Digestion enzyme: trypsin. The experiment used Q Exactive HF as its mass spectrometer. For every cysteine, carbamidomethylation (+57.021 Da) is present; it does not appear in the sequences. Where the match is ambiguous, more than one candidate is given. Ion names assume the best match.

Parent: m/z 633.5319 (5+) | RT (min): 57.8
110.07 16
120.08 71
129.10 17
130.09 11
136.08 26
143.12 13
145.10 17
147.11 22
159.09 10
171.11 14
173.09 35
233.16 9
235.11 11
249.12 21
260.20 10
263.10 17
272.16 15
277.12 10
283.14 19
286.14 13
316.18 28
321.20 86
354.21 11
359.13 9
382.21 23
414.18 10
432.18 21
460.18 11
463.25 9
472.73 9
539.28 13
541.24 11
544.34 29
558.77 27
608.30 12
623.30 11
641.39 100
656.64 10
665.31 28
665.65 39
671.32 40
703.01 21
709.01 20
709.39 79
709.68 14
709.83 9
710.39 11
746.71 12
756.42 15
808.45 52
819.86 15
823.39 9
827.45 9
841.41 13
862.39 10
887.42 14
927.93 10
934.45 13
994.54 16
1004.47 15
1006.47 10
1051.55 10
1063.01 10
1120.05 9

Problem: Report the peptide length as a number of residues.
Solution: Number of residues: 29.

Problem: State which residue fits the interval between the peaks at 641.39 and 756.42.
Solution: The observed gap, 115.03, agrees with the residue mass of aspartate (D), 115.03.

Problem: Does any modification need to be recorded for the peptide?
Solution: No modifications to list.

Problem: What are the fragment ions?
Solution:
110.07 imm(H)
129.10 y1-H2O
130.09 y1-NH3
143.12 internal-AV-CO
145.10 a2
147.11 y1
171.11 internal-AV
173.09 b2
260.20 y2
272.16 b3
283.14 internal-PGQ
286.14 internal-VAD
321.20 y6 2+
382.21 internal-PGQV
544.34 y5
558.77 b10 2+
608.30 b11 2+
641.39 y6
671.32 b18 3+
709.01 b19 3+
746.71 b20 3+
756.42 y7
823.39 b15 2+
827.45 y8
887.42 b16 2+
1006.47 b18 2+
1063.01 b19 2+

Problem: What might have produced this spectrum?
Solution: TAVIDHINHDVSDLDQHTLIVADPGQVIK
Match probability: 0.99
Lower-ranked matches: nothing close

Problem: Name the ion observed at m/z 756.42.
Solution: The ion observed at m/z 756.42 is y7. It represents the last 7 residues (DPGQVIK), charge 1+.

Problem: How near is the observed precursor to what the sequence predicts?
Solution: The error is -2.5 ppm relative to the theoretical m/z of 633.5335.

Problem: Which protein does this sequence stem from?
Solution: Dolichyl-diphosphooligosaccharide--protein glycosyltransferase 48 kDa subunit (LOC116293889, A0A6P8HLG9, Actinia tenebrosa), residues 137 to 165.

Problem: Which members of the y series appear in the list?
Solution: y1, y2, y5, y6, y7 and y8.